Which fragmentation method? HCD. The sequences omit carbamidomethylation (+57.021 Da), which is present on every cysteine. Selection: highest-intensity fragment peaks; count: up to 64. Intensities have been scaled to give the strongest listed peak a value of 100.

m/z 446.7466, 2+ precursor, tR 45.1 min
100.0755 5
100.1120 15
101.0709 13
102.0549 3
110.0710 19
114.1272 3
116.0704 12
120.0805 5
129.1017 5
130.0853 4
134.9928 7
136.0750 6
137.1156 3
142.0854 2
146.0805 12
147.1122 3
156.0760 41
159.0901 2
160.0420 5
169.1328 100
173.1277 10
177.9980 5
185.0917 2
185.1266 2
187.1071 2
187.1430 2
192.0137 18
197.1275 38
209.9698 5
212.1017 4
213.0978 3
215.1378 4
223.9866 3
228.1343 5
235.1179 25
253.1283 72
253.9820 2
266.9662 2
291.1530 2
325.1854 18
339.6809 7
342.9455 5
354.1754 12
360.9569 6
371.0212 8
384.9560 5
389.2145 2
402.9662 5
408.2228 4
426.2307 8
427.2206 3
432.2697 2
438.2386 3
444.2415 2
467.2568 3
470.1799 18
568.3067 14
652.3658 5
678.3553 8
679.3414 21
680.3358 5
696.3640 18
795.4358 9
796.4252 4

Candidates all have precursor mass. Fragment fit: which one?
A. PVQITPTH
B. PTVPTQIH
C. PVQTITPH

PVQTITPH, listed as C.

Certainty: 99%
Matched peaks: {"101.07": "imm(Q)", "110.07": "imm(H)", "156.08": "y1", "169.13": "a2", "187.14": "internal TI-CO", "197.13": "b2", "215.14": "internal TI", "228.13": "internal VQ", "235.12": "y2-H2O", "253.13": "y2", "325.19": "b3", "339.68": "y6-H2O^2", "354.18": "y3", "389.21": "y7-H2O^2", "408.22": "b4-H2O", "426.23": "b4", "444.24": "internal QTIT", "467.26": "y4", "568.31": "y5", "678.36": "y6-H2O", "679.34": "y6-NH3", "696.36": "y6", "795.44": "y7"}